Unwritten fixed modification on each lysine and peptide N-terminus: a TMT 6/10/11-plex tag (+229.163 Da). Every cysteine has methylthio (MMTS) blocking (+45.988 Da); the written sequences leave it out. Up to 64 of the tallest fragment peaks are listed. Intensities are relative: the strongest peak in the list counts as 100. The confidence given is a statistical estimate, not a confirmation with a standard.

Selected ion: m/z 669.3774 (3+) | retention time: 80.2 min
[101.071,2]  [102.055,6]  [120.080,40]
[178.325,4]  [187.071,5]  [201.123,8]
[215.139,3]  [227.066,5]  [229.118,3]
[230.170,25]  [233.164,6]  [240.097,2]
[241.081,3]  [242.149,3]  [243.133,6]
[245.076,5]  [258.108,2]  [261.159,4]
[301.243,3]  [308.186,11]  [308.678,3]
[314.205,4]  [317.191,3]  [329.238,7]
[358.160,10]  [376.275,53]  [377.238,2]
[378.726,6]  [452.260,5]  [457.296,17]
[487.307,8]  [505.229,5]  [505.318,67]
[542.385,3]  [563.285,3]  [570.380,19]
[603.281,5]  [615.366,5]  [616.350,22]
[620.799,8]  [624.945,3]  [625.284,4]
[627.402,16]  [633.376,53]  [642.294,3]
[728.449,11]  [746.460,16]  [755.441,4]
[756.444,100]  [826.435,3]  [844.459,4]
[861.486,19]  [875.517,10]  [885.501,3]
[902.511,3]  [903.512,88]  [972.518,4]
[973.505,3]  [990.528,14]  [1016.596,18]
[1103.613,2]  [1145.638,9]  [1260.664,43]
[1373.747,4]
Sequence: VQLGEFLEN[Deamidated]LQEK (99%)
Calculated mass: 2005.1138 Da | Bonds covered: 12 of 12 | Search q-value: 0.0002 | Neutral mass: 2005.110 Da
Peak assignments: y1 (376.275), y2 (505.318), y3 (633.376), y3²⁺ (317.191), y4 (746.460), y5 (861.486), y6 (990.528), y7 (1103.613), b1 (329.238), b2 (457.296), b3 (570.380), b4 (627.402), b5 (756.444), b6 (903.512), b7 (1016.596), b8 (1145.638), b9 (1260.664), b10 (1373.747), y2-H2O (487.307), y3-H2O (615.366), y3-NH3 (616.350), y3-H2O²⁺ (308.186), y3-NH3²⁺ (308.678), y4-H2O (728.449), y5-NH3 (844.459), y6-H2O (972.518), y6-NH3 (973.505), b6-H2O (885.501), a1 (301.243), a3 (542.385), a6 (875.517), GE internal (187.071), N[Deamidated]L-CO internal (201.123), LE-CO internal (215.139), EN[Deamidated]-H2O internal (227.066), N[Deamidated]L internal (229.118), FL-CO internal (233.164), QE-H2O internal (240.097), QL internal (242.149), LE internal (243.133), EN[Deamidated] internal (245.076), QE internal (258.108), FL internal (261.159), LEN[Deamidated] internal (358.160), FLEN[Deamidated] internal (505.229), imm. Q (101.071), imm. E (102.055), imm. F (120.080), intact tag (230.170)

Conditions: Sample from Mus musculus. Digestion: trypsin. The peptides were measured on Orbitrap Fusion Lumos.